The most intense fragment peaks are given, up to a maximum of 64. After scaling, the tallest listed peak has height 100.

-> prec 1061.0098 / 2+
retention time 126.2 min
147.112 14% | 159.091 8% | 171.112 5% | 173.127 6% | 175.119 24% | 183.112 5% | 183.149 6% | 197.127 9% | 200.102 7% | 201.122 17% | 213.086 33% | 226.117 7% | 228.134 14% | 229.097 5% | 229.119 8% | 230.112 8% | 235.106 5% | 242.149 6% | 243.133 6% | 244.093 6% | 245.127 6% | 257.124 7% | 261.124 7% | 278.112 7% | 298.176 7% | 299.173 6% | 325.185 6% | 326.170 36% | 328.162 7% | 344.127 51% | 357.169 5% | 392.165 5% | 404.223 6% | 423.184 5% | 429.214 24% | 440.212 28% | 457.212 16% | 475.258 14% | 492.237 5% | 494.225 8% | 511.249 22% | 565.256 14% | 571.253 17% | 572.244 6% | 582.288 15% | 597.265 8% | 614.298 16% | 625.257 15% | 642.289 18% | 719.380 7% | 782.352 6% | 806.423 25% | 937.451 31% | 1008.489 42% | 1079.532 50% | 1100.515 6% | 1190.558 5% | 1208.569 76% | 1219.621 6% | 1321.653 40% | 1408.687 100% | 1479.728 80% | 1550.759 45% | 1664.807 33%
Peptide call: MPDLNAASLEAAMSMIAGTAR (99%)
PTMs: none
Chemical formula: C87H149N25O30S3
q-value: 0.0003
Measured neutral mass: 2120.005 Da
Assignments: 175.119: y(1), 404.223: y(4), 475.258: y(5), 719.380: y(7), 806.423: y(8), 937.451: y(9), 1008.489: y(10), 1079.532: y(11), 1208.569: y(12), 1321.653: y(13), 1408.687: y(14), 1479.728: y(15), 1550.759: y(16), 1664.807: y(17), 229.097: b(2), 344.127: b(3), 457.212: b(4), 571.253: b(5), 642.289: b(6), 1190.558: y(12)-H2O, 625.257: b(6)-NH3, 782.352: b(8)-H2O, 429.214: a(4), 614.298: a(6), 173.127: internal-SL-CO, 183.112: internal-SL-H2O, 201.122: internal-SL, 213.086: internal-PD, 228.134: internal-LN, 229.119: internal-DL, 230.112: internal-AAS, 242.149: internal-IAG, 243.133: internal-LE, 257.124: internal-NAA, 299.173: internal-LNA, 326.170: internal-PDL, 440.212: internal-PDLN, 511.249: internal-PDLNA, 582.288: internal-PDLNAA

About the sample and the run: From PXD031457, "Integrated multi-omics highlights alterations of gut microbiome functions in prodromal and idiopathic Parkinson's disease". Sample details: organism: human gut metagenome; material: feces. Cleavage enzyme: trypsin. Instrument for these spectra: Q Exactive HF.